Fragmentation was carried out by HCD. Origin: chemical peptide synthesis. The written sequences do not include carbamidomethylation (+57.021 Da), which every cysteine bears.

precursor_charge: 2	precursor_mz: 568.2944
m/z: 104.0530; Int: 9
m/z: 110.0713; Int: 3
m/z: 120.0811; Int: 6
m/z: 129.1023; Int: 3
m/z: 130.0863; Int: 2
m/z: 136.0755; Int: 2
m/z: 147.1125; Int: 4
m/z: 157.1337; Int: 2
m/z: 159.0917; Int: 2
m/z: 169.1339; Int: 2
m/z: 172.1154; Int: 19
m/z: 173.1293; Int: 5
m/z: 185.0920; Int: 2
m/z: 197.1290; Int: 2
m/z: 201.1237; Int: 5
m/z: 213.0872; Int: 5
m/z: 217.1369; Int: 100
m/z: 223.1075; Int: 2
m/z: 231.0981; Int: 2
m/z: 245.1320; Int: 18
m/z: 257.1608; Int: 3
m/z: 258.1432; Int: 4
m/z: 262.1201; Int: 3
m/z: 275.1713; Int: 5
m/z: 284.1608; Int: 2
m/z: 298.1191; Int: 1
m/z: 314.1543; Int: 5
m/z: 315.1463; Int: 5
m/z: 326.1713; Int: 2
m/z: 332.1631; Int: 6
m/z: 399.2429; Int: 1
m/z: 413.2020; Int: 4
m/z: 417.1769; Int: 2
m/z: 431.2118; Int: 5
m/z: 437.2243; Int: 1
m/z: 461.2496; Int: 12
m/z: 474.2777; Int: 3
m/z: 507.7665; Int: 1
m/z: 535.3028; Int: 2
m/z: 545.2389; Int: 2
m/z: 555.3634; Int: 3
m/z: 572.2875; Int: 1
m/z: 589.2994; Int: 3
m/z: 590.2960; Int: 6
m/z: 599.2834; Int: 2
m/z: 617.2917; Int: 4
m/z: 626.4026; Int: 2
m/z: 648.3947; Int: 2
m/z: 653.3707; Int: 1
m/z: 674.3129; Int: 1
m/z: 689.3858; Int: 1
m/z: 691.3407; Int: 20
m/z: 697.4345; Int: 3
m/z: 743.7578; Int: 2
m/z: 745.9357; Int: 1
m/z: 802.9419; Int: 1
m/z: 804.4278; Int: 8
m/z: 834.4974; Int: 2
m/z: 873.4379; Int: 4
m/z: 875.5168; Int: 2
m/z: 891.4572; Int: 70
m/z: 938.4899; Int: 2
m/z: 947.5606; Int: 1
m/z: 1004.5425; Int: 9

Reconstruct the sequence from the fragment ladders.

The precursor ion (m/z 568.2944, charge 2+) has a neutral mass of 1134.574 Da.

We read the y series from the C-terminus, starting from water plus a proton (19.018):
y1 147.1125: +128.0947 = K
y2 275.1713: +128.0588 = Q
y3 461.2496: +186.0783 = W
y4 590.2960: +129.0464 = E
y5 691.3407: +101.0447 = T
y6 804.4278: +113.0871 = L/I
y7 891.4572: +87.0294 = S
y8 1004.5425: +113.0853 = L/I
Step from the final y ion to the whole peptide (MH+): 131.04 = M

The b ions, taken from the N-terminus, build up from a proton (1.007):
b2 245.1320: +244.1247 = tentatively F + P, or L/I + M, order unknown
b3 332.1631: +87.0311 = S

With a calculated mass of 1134.574 Da, MISITEWQK is the matched peptide. The steps do not tell L from I, so the letters chosen there are not shown by the ladders.

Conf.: high
Fragment ions:
y1: 147.1125
y2: 275.1713
y3: 461.2496
y4: 590.2960
y5: 691.3407
y6: 804.4278
y7: 891.4572
y8: 1004.5425
b2: 245.1320
b3: 332.1631
y1-H2O: 129.1023
y1-NH3: 130.0863
y2-H2O: 257.1608
y2-NH3: 258.1432
y4-H2O: 572.2875
y5-NH3: 674.3129
y7-H2O: 873.4379
y7-H2O(2+): 437.2243
b3-H2O: 314.1543
a2: 217.1369
IS-CO internal: 173.1293
IS internal: 201.1237
TE-H2O internal: 213.0872
TE internal: 231.0981
WQ internal: 315.1463
TEW internal: 417.1769
SITE internal: 431.2118
TEWQ internal: 545.2389
imm(M): 104.0530
imm(W): 159.0917